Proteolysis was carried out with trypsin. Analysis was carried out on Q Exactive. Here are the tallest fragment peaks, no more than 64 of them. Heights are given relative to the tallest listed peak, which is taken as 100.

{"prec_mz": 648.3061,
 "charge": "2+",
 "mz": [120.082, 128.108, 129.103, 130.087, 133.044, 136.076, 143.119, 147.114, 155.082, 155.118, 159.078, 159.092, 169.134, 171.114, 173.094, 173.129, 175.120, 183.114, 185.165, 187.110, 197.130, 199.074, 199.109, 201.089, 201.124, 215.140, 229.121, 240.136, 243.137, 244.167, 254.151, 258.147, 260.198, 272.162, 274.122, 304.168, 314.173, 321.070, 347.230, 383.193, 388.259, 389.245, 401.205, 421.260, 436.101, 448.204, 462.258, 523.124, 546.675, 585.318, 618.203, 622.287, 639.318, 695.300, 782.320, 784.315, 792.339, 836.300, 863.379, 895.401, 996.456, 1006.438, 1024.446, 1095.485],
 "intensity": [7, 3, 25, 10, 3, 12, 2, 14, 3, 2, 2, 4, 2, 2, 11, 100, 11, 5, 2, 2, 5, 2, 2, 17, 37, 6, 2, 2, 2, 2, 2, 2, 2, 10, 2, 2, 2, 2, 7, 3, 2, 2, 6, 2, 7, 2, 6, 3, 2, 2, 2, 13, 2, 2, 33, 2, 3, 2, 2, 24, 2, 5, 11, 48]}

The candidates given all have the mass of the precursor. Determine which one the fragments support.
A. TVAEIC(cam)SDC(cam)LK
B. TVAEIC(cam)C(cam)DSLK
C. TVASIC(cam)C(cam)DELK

B fits best. A count of matched b and y ions gives 11 for A, 13 for B and 8 for C.

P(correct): 0.99
What each peak is:
129.103 → y1-H2O
130.087 → y1-NH3
133.044 → imm(C(cam))
143.119 → int VA-CO
147.114 → y1
171.114 → int VA
173.094 → int AE-CO
173.129 → a2
183.114 → b2-H2O
201.089 → int AE
201.124 → b2
215.140 → int EI-CO
243.137 → int EI
244.167 → a3
254.151 → b3-H2O
260.198 → y2
272.162 → b3
274.122 → int IC(cam)
314.173 → int AEI
321.070 → int C(cam)C(cam)
347.230 → y3
383.193 → b4-H2O
401.205 → b4
448.204 → y7^2
462.258 → y4
622.287 → y5
782.320 → y6
895.401 → y7
1006.438 → y8-H2O
1024.446 → y8
1095.485 → y9